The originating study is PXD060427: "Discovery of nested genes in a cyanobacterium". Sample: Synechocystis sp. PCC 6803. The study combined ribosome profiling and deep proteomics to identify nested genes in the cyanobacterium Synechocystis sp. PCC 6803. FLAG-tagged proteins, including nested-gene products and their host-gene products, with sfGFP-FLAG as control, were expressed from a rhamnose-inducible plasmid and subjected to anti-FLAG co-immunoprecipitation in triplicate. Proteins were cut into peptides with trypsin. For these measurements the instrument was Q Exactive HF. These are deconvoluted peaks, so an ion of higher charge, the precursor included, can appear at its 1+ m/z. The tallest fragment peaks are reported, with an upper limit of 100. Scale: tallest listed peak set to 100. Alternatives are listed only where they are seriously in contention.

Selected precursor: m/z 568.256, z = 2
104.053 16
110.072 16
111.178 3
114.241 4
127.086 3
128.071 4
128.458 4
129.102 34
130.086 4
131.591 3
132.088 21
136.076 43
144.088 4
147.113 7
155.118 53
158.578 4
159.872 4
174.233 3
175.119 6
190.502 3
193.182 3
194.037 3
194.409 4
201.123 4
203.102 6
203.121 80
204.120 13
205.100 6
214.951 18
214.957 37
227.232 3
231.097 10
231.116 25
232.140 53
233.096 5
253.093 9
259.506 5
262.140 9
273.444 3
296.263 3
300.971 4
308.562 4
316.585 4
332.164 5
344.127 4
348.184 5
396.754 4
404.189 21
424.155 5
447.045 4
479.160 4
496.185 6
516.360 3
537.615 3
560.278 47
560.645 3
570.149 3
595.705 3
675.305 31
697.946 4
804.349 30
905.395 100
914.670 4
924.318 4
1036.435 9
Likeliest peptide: VMTEDGVGDGR
Chance of being right: 0.99
Calculated mass: 1134.4975 Da | Intensity explained: 53% | Bond coverage: 8 of 10 | From protein: 2,3-bisphosphoglycerate-independent phosphoglycerate mutase (gpmI, P74507) | Organism: Synechocystis sp. | Neutral mass: 1134.497 Da
Ions assigned: 104.05 [imm M]; 175.12 [y1]; 203.10 [internal-TE-28]; 203.12 [a2]; 205.10 [internal-MT-28]; 231.10 [internal-TE]; 231.12 [b2]; 232.14 [y2]; 233.10 [internal-MT]; 332.16 [b3]; 404.19 [y4]; 560.28 [y6]; 675.31 [y7]; 804.35 [y8]; 905.40 [y9]; 1036.44 [y10]